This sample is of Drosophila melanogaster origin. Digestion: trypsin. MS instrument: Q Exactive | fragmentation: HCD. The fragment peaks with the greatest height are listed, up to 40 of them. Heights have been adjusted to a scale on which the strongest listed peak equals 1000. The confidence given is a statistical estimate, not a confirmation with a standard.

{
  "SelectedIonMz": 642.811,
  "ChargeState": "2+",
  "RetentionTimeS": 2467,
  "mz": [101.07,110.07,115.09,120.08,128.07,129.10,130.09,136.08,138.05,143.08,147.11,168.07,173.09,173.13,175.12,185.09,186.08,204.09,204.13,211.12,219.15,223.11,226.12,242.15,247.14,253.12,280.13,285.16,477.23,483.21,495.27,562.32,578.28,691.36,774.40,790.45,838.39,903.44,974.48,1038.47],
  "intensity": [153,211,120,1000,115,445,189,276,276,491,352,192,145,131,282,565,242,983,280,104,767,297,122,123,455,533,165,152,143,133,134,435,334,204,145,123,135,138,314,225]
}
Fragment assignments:
y1: 147.11
y4: 477.23
y5: 578.28
y6: 691.36
y7: 838.39
y9: 1038.47
b2: 247.14
y1-18: 129.10
y1-17: 130.09
y7-64: 774.40
y8-64: 903.44
y9-64: 974.48
a2: 219.15
F immonium: 120.08
Call: VFAEM(+15.99)ITNTDK
Confidence: 99%
Calculated monoisotopic mass: 1283.6068 Da; Bonds covered: 6 of 10; Source protein: Apoptosis inhibitor 5 homolog (cass, Q9V431); Position in protein: 296-306; Neutral mass: 1283.607 Da